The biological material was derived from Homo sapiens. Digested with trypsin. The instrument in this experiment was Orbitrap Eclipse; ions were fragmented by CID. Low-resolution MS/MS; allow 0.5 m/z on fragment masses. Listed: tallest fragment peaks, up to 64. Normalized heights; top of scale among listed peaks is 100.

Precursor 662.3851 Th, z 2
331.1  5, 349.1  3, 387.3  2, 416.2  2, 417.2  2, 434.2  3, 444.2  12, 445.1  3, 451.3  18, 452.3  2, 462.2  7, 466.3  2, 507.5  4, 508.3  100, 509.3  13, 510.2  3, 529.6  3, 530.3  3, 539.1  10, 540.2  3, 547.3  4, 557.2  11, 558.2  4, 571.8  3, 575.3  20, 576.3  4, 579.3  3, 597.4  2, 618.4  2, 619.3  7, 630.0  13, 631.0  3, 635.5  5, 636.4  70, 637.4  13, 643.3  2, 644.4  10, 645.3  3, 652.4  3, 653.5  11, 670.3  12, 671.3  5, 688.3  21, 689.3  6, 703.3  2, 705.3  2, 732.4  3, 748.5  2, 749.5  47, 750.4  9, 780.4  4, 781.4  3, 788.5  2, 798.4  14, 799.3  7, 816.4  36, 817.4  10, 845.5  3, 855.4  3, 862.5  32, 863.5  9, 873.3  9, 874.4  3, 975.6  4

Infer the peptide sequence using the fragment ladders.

The 2+ precursor at m/z 662.3851 corresponds to a neutral mass of 1322.756 Da.

y ladder, starting at 19.018 for water plus a proton, read from the C-terminus:
y1 451.3: +432.3 = K(+304.21)
y2 508.3: +57.0 = G
y3 636.4: +128.1 = Q
y4 749.5: +113.1 = L/I
y5 862.5: +113.0 = L/I
y6 975.6: +113.1 = L/I
Last y ion to whole peptide (MH+): 348.2 = a gap, left open

Reading from the N-terminal end, the b series starts at a proton (1.007):
b ion 349.1: +348.1 = a gap, left open
b ion 462.2: +113.1 = L/I
b ion 575.3: +113.1 = L/I
b ion 688.3: +113.0 = L/I
b ion 816.4: +128.1 = Q
b ion 873.3: +56.9 = G
From: last b ion; to: whole peptide (MH+ - H2O); difference: 432.5 = K(+304.21)

Combined: <gap 348.1>LLLQGK(+304.21). These steps give only the mass of each gap. L = Leu or Ile.

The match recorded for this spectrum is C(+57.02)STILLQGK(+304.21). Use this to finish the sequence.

348.1 = C(+57.02)ST (calculated 348.110)
Peptide mass: 1322.755 Da (calculated).

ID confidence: 99%
Peak assignments: 451.3 y1 | 508.3 y2 | 636.4 y3 | 749.5 y4 | 862.5 y5 | 975.6 y6 | 539.1 y7^2 | 349.1 b3 | 462.2 b4 | 575.3 b5 | 688.3 b6 | 816.4 b7 | 873.3 b8 | 618.4 y3-18 | 619.3 y3-17 | 732.4 y4-17 | 331.1 b3-18 | 444.2 b4-18 | 557.2 b5-18 | 670.3 b6-18 | 798.4 b7-18 | 855.4 b8-18 | 547.3 a5 | 653.5 prec-18^2 | 445.1 b4-18 iso1 | 452.3 y1 iso1 | 509.3 y2 iso1 | 558.2 b5-18 iso1 | 576.3 b5 iso1 | 637.4 y3 iso1 | 671.3 b6-18 iso1 | 689.3 b6 iso1 | 750.4 y4 iso1 | 817.4 b7 iso1 | 863.5 y5 iso1 | 874.4 b8 iso1